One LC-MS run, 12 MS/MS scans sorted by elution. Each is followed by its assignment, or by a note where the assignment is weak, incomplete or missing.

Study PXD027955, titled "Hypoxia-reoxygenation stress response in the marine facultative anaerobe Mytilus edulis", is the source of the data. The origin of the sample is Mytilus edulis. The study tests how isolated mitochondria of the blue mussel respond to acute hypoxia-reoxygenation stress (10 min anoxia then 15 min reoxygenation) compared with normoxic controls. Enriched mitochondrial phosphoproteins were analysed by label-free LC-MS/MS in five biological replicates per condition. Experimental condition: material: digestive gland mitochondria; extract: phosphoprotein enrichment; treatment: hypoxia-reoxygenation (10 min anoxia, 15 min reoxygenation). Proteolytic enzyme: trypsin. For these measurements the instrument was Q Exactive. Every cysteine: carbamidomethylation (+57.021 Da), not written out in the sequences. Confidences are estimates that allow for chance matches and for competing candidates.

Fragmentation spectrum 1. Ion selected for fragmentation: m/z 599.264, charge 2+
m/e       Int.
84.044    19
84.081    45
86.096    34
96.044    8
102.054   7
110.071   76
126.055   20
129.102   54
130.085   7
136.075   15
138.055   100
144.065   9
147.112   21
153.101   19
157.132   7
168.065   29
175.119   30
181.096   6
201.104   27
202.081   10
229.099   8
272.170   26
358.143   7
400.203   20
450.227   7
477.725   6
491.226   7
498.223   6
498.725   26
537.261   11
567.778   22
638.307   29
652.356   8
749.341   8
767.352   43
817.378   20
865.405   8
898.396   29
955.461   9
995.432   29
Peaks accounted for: imm. E-H2O 84.044; imm. E 102.054; y1 175.119; b2 202.081; int. PME 358.143; y4 450.227; y9^2 498.223; y9^2 M+1 498.725; y5 537.261; y6 638.307; y7-H2O 749.341; y7 767.352; y8 898.396; y9 995.432
Hits:
- SNPMETSTSSR picked at isotope +1 (99%)
Organism: Mytilus edulis

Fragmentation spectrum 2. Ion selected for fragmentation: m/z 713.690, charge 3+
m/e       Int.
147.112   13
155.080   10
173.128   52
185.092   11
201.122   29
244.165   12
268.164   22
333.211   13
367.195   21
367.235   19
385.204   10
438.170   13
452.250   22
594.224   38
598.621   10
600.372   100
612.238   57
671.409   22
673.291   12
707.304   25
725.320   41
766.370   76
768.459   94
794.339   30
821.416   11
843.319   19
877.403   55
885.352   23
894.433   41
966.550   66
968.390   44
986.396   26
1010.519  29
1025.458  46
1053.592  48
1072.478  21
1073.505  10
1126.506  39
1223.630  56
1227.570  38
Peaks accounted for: y1 147.112; int. PG 155.080; int. TV-CO 173.128; int. SP 185.092; int. TV 201.122; int. PGI 268.164; y3 333.211; int. PTPA 367.195; int. PGIV 367.235; int. TVSP 385.204; b4 438.170; y6 600.372; y7 671.409; b7-H2O 707.304; b7 725.320; y8 768.459; b8 885.352; b18-H2O^2 894.433; y10 966.550; b9-H2O 968.390; b9 986.396; y11 1053.592
Hits:
- HGQDSTVCTVSPTPAPGIVSK picked at isotope +1 (99%)
Organism: Mytilus edulis

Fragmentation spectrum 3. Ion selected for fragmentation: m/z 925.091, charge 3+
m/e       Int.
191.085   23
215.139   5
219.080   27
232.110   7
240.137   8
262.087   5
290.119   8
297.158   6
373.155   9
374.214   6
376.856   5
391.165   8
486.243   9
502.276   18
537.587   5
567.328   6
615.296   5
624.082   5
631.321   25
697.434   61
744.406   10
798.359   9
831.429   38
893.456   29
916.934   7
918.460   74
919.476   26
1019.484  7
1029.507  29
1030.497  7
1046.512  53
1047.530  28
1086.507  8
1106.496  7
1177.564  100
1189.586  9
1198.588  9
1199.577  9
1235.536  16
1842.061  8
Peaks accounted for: a2 191.085; int. TL 215.139; b2 219.080; int. M(ox)N 262.087; b3 290.119; b4-H2O 373.155; y3 374.214; b4 391.165; b5-H2O 486.243; y4 502.276; y5 631.321; y6 744.406; b14^2 798.359; y7 831.429; y8 918.460; b9 1019.484; y9-NH3 1029.507; y9 1046.512; b10 1106.496; y10 1177.564; b11 1235.536
Hits:
- SMATLEEKESEM(ox)NVMQSSLEQAQR picked at isotope +1 (98%)
Organism: Mytilus edulis

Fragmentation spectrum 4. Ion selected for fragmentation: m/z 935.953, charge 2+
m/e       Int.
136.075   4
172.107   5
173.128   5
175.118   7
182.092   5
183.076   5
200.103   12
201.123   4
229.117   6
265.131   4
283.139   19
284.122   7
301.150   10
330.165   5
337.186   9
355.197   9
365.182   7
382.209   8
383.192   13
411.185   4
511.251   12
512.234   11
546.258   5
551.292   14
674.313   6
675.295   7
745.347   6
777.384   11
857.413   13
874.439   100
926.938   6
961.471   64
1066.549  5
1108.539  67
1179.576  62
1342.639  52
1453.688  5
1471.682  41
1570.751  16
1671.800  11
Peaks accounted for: imm. Y 136.075; a2 172.107; int. TV-CO 173.128; y1 175.118; b2-H2O 182.092; b2-NH3 183.076; b2 200.103; int. TV 201.123; int. VE 229.117; b3-H2O 283.139; b3-NH3 284.122; b3 301.150; int. TVE 330.165; b4-H2O 382.209; b4-NH3 383.192; int. SPPE 411.185; b5-H2O 511.251; b5-NH3 512.234; y10-NH3^2 546.258; y5 551.292; b6-H2O 674.313; b6-NH3 675.295; b7-H2O 745.347; y7 777.384; y8-NH3 857.413; y8 874.439; precursor-H2O^2 926.938; y9 961.471; y10 1108.539; y11 1179.576; y12 1342.639; y13 1471.682; y14 1570.751; y15 1671.800
Hits:
- QATVEYAFSPPESFAAR (99%)
Organism: Mytilus edulis

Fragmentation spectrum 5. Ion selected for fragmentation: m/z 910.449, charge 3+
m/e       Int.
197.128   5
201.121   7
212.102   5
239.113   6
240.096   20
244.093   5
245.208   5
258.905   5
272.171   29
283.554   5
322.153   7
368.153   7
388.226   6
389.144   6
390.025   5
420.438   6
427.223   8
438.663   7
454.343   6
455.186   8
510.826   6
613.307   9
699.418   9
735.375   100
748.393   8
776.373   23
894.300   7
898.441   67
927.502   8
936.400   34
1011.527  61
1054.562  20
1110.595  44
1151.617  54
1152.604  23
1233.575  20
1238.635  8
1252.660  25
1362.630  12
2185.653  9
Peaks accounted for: int. SL 201.121; y3 388.226; b5 613.307; y6 735.375; y12^2 748.393; b6 776.373; y7 898.441; b7 936.400; y8 1011.527; y9 1110.595; b10 1233.575; y10 1238.635; b11 1362.630
Hits:
- FTNHLYCPSLEQQVLYPSYNVR picked at isotope +1 (98%)
Organism: Mytilus edulis

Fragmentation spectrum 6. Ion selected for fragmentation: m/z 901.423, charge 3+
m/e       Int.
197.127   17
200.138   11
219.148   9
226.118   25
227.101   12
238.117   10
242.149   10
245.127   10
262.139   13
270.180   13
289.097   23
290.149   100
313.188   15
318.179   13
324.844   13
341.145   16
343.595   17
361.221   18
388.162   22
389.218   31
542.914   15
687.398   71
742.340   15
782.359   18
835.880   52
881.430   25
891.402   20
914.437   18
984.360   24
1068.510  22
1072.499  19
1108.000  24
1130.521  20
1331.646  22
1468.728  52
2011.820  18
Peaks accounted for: y2 262.139; int. VVA 270.180; b3 290.149; int. PSK 313.188; int. AFV 318.179; int. PQD 341.145; a4 361.221; b4 389.218; y6 687.398; y14^2 835.880; y15-H2O^2 891.402; y17-H2O 2011.820
Hits:
- AAFVVALDDEPQDFDEHDPSKLDK picked at isotope +1 (60%)

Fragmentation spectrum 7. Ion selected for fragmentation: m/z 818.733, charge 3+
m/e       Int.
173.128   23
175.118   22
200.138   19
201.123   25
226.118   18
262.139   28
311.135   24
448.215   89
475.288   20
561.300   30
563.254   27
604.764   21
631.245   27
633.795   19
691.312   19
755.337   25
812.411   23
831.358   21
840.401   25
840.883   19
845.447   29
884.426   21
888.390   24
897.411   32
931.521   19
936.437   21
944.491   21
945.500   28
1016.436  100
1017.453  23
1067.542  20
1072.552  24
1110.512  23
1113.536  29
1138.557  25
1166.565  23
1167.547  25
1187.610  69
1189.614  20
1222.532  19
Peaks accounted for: int. SI-CO 173.128; int. SI 201.123; y2 262.139; y3 448.215; y4 561.300; b6 631.245; b12^2 633.795; b13^2 691.312; b14^2 755.337; b8 831.358; b16^2 840.401; y7 845.447; b9 888.390; b17^2 897.411; b10 1016.436; y10 1187.610
Hits:
- YSGDHASIGQHIDQVANVIWDK picked at isotope +1 (99%)
Organism: Mytilus edulis

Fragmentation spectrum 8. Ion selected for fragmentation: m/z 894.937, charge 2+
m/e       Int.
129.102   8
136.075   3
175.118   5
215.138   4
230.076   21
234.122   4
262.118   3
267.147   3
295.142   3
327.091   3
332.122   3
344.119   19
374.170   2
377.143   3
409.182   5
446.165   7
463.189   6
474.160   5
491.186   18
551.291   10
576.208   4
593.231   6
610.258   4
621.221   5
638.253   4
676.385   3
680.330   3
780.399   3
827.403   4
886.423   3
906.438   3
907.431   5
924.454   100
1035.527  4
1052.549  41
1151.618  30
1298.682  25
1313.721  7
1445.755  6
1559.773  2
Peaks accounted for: no ion series assigned
Hits: unassigned

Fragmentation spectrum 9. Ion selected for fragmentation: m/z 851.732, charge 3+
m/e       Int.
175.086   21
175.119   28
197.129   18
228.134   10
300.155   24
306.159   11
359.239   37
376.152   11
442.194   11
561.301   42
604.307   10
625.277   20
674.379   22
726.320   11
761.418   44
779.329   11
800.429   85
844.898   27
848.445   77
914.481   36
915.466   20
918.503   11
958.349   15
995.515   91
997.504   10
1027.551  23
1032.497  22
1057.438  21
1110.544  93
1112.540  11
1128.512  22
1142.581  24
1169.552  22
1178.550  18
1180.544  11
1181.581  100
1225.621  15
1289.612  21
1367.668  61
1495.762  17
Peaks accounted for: y1 175.119; b2 197.129; int. DLA 300.155; y3 359.239; int. PTNE 442.194; y5 561.301; y6 674.379; y7 761.418; b13^2 779.329; y8 848.445; y9 995.515; b9 1057.438; y10 1110.544; y20^2 1178.550; b21-H2O^2 1180.544; y11 1181.581; y12 1367.668; y13 1495.762
Hits:
- VPTNEEEEEKWADFSSISDLAR picked at isotope +1 (98%)
Organism: Mytilus edulis

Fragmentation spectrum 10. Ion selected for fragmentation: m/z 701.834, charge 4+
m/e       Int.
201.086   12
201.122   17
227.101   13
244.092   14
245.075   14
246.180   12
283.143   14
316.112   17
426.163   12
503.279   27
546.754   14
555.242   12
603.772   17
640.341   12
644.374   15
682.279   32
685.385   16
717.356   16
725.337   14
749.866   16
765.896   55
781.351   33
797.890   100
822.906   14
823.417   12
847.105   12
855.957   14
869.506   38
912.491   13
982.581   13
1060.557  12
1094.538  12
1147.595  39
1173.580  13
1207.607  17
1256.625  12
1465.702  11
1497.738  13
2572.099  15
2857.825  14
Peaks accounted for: a2 283.143; int. AED 316.112; b3 426.163; y4 503.279; y5 640.341; b5 682.279; b6 781.351; y13^2 797.890; y9-CH4SO 1094.538; y12 1497.738
Hits:
- YFDQQVAEDLPPEIM(ox)EELHNLEK picked at isotope +1 (90%)
Organism: Mytilus edulis

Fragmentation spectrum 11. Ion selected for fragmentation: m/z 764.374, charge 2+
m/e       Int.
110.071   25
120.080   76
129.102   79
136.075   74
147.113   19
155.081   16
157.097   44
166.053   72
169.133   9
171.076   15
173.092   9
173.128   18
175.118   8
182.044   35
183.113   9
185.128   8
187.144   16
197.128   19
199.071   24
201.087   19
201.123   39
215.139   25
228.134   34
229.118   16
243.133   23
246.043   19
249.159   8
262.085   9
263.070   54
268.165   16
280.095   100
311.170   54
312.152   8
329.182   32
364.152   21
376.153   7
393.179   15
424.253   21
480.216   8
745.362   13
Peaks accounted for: a2 129.102; imm. Y 136.075; int. AT-H2O 155.081; b2 157.097; y1 166.053; int. AT 173.092; int. SL-CO 173.128; int. SL-H2O 183.113; int. IA 185.128; int. TI-CO 187.144; int. TI-H2O 197.128; int. AE 201.087; int. SL 201.123; int. TI 215.139; b3 228.134; int. LE 243.133; y2-H2O 262.085; y2-NH3 263.070; y2 280.095; b4-H2O 311.170; b4 329.182; int. AEY 364.152; y3-NH3 376.153; y3 393.179; b5-H2O 424.253; y4 480.216
Hits:
- GVATIAEYLESLNM(ox) picked at isotope +1 (99%)
Organism: Mytilus edulis

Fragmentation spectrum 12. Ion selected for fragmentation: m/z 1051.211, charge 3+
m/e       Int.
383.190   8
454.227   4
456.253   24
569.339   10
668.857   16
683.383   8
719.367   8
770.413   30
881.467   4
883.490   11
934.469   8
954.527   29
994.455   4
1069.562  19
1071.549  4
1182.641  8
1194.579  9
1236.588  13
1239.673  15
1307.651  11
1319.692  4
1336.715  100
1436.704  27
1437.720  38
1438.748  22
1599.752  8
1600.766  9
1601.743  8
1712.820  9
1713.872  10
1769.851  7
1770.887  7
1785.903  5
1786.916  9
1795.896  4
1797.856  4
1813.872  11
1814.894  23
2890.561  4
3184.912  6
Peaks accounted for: int. PGLD 383.190; int. PGLDA 454.227; y4 456.253; y5 569.339; y13^2 668.857; y6 683.383; y7 770.413; y8 883.490; b8 934.469; y9 954.527; y10 1069.562; y11 1182.641; b10 1194.579; y12 1239.673; b11 1307.651; y13-NH3 1319.692; y13 1336.715; b12 1436.704; b13 1599.752; b13 M+1 1600.766; b14 1712.820; a15 1785.903; a15 M+1 1786.916; b15-H2O 1795.896; b15 1813.872
Hits:
- TVSIDDRFPYLEYLTPGLDAISNLPSPR picked at isotope +2 (99%)
Organism: Mytilus edulis